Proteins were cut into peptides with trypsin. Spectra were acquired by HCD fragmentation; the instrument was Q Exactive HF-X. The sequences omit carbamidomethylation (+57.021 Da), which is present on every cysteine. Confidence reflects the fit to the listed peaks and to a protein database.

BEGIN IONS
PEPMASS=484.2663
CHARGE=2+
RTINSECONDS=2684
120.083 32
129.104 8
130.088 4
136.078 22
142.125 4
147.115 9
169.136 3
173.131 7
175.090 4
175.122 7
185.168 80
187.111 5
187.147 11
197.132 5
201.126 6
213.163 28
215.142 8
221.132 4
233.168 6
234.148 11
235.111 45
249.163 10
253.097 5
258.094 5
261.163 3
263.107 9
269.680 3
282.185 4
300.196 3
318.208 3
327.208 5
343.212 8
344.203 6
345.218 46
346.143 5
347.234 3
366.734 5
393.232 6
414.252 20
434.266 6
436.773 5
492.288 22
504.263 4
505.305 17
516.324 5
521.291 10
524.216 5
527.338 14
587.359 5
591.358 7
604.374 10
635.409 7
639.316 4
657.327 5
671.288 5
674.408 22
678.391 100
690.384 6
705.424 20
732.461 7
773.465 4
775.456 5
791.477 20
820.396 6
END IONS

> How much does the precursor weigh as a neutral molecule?
Applying (m/z − 1.00728) × 2 yields 966.518 Da.

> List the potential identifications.
DFTVASLSK
Assignment confidence: 0.99
Other candidates: nothing close

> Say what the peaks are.
235.111 (a2), 120.083 (immonium F), 705.424 (y7), 505.305 (y5), 234.148 (y2), 604.374 (y6), 147.115 (y1), 263.107 (b2), 129.104 (y1-H2O), 434.266 (y4), 346.143 (b3-H2O), 130.088 (y1-NH3), 347.234 (y3)
Likely interfering peptide: ELREEYLQAFR (3+, m/z 485.26): 175.122 (y1), 393.232 (y3), 521.291 (y4), 657.327 (b5), 820.396 (b6)